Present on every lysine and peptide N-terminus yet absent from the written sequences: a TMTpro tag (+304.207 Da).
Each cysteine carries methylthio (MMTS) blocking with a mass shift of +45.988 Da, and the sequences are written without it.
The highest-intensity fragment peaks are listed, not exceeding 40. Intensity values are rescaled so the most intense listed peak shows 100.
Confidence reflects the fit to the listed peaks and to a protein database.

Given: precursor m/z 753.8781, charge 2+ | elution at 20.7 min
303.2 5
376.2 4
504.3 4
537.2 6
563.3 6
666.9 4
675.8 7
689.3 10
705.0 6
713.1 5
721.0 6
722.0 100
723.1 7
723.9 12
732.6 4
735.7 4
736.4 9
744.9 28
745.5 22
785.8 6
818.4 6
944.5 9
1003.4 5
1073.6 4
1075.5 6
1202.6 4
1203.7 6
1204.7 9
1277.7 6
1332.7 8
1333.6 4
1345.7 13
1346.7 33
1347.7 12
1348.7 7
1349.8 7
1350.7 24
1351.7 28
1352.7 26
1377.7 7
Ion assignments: 1003.4: y8 | 376.2: b1 +A | 504.3: b2 +Q | 1075.5: b7 | 1203.7: b8 +Q | 1332.7: b9 +E | 689.3: y5 or b4 | 744.9: p-H2O++ | 1333.6: b9 13C
Best hit: AQGQEQEQER
Chance of being right: 99%
Molecular formula: C54[13C]7H100N18[15N]2O24 | Monoisotopic mass: 1505.7395 Da | Error: +1.4 ppm | Explained intensity: 15% | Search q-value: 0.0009

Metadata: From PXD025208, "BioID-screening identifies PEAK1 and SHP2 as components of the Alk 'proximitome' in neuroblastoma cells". Sample species: Homo sapiens. Conditions of this sample: strain: neuroblastoma cell line expressing inducible ALK-BirA*; material: cells; extract: streptavidin pull-down of biotinylated proteins. Protein cleavage by trypsin. MS2 spectra: CID, acquired on Orbitrap Fusion Lumos. Expect fragment mass errors of up to 0.5 m/z.